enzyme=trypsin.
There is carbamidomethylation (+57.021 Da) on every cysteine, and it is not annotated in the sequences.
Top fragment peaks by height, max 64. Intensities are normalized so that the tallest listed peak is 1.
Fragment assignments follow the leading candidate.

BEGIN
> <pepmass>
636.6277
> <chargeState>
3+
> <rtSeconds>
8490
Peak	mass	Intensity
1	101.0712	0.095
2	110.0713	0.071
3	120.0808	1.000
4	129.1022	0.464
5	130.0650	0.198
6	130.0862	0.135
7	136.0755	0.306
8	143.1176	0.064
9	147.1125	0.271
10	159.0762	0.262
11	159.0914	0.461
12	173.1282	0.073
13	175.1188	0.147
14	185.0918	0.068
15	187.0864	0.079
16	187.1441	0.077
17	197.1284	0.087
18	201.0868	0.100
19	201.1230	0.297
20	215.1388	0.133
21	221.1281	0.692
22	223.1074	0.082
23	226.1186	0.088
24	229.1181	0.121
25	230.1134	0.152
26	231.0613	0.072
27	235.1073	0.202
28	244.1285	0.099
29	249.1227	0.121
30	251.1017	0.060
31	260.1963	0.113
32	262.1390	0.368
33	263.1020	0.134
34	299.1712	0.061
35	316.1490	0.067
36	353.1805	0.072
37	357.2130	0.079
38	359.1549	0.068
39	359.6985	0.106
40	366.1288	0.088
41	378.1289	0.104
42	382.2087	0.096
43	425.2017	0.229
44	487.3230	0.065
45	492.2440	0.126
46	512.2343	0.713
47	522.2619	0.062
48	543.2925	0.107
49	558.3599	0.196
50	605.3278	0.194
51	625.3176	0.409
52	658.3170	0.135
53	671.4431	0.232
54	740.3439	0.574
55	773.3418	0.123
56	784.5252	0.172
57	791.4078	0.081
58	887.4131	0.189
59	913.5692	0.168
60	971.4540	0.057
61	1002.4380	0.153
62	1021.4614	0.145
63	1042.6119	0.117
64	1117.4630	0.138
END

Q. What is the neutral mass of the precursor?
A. The calculation (m/z − 1.00728) × 3 returns 1906.861 Da.

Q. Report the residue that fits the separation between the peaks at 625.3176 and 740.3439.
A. Gap 115.0263: aspartate (D), residue mass 115.0269.

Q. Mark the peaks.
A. 120.0808: immonium F | 129.1022: y1-18 | 130.0862: y1-17 | 136.0755: immonium Y | 147.1125: y1 | 159.0914: immonium W | 173.1282: int. IS-28 | 201.1230: int. IS | 221.1281: a2 | 223.1074: int. SY-28 | 229.1181: int. DL | 231.0613: int. DD | 235.1073: int. DF-28 | 244.1285: y2-18 | 249.1227: b2 | 251.1017: int. SY | 262.1390: y2 | 263.1020: int. DF | 316.1490: int. DIS | 357.2130: int. KDL | 366.1288: int. SYD | 378.1289: int. DDF | 425.2017: y3 | 492.2440: b4 | 512.2343: y4 | 543.2925: int. KDLW | 605.3278: b5 | 625.3176: y5 | 740.3439: y6 | 791.4078: b6 | 887.4131: y7 | 1002.4380: y8 | 1021.4614: b8 | 1117.4630: y9

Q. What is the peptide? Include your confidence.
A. TFKDLWDDFDISYDK
How sure: high, 99%

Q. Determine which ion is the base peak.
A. Peak m/z 120.0808 -> immonium F: the immonium ion of phenylalanine.